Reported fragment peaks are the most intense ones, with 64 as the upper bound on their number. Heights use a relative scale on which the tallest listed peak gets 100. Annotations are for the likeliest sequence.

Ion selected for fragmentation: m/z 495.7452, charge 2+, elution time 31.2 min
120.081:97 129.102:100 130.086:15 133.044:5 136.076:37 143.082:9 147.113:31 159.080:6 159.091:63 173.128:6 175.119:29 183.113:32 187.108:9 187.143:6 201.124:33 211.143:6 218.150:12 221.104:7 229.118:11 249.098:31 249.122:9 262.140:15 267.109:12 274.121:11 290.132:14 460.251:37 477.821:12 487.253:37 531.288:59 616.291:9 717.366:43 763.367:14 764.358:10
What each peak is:
* 143.082 = b2
* 159.091 = Imm-W
* 175.119 = y1
* 274.121 = b3
* 460.251 = y4
* 531.288 = y5
* 717.366 = y6
Candidates:
1) AAMWASTPR - 99%
Modifications: none
Intensity explained: 30%
Cleavages seen: 5 of 8
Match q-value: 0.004

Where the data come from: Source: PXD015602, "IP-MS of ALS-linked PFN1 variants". The sample was taken from Homo sapiens. The proteins were cleaved with trypsin. Setup: Q Exactive, HCD.